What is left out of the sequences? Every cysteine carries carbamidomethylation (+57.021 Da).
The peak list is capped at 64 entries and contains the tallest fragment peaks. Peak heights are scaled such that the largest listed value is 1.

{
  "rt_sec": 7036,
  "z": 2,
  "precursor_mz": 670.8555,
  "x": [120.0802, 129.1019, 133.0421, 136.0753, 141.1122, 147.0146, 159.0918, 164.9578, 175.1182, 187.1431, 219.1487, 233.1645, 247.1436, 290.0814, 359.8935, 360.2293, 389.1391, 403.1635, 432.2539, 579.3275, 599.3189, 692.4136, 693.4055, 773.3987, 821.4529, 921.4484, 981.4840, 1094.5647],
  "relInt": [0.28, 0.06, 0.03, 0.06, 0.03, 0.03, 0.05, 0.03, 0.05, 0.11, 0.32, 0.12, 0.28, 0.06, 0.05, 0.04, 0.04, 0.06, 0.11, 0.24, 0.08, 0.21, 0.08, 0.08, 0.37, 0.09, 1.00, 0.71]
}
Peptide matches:
1. VFLCEIFGSIR (prob. 0.99)
Molecular formula: C62H97N15O16S; Calculated mass: 1339.6958 Da; Precursor mass error: +0.4 ppm; Intensity explained: 80%; Backbone bonds with an ion: 7 of 10; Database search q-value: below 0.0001; Order not fixed by the main ion series: V1-F2, G8-I10
Fragment assignments:
120.0802	imm. F
133.0421	imm. C(cam)
175.1182	y1
219.1487	a2
247.1436	b2
290.0814	internal CE
360.2293	b3
403.1635	internal LCE
432.2539	y4
579.3275	y5
692.4136	y6
821.4529	y7
981.4840	y8
1094.5647	y9

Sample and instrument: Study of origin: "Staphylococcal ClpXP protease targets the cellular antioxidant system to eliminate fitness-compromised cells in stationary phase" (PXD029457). Source species: Staphylococcus aureus. Proteins were digested with trypsin. Acquisition was done on Orbitrap Fusion Lumos.